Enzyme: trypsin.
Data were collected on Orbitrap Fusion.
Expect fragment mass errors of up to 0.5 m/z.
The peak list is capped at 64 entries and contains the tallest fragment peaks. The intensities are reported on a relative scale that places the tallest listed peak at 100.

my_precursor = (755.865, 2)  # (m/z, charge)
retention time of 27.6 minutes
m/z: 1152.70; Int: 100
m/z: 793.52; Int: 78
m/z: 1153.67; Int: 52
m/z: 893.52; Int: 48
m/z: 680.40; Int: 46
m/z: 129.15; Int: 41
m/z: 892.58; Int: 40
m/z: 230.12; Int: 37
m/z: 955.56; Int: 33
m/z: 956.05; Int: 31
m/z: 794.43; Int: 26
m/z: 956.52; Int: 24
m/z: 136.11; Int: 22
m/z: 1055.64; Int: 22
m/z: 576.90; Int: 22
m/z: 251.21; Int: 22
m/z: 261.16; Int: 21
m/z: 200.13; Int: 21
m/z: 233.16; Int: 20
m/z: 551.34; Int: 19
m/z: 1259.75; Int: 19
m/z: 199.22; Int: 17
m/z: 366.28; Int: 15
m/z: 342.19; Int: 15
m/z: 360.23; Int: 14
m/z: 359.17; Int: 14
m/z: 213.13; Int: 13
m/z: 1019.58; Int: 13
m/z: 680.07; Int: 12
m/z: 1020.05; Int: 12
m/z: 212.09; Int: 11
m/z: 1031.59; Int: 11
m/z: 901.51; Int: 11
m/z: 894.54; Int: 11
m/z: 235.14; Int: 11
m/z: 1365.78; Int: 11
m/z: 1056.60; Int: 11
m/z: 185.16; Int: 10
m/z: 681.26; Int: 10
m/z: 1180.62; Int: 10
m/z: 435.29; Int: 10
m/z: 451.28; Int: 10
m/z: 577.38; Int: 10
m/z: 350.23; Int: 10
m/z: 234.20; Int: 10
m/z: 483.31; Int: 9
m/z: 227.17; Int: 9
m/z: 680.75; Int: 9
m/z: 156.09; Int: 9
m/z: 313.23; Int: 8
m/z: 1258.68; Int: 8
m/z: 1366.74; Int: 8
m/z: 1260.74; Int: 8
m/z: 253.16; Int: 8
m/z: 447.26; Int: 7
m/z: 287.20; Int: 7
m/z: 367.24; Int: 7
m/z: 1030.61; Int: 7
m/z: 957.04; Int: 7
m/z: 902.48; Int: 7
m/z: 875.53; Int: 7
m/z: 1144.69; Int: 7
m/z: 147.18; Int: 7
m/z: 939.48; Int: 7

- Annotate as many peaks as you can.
  y4 at 551.34 | y5 +E at 680.40 | y6 +L at 793.52 | y7 +V at 892.58 | y8 +Y at 1055.64 | y9 +P at 1152.70 | y9 2+ at 576.90 | b2 +DN at 230.12 | b3 +E at 359.17 | y7-NH3 at 875.53 | b2-H2O at 212.09 | b2-NH3 at 213.13 | b3-NH3 at 342.19 | Imm-Y at 136.11 | y6 13C at 794.43 | y8 13C at 1056.60 | y9 13C at 1153.67

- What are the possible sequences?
  DNEPYVLEYNVR
How sure: confident
Next best: none close

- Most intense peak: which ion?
  The signal at m/z 1152.70 is annotated y9: the last 9 residues (PYVLEYNVR), charge 1+.

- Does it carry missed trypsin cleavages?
  No site was missed.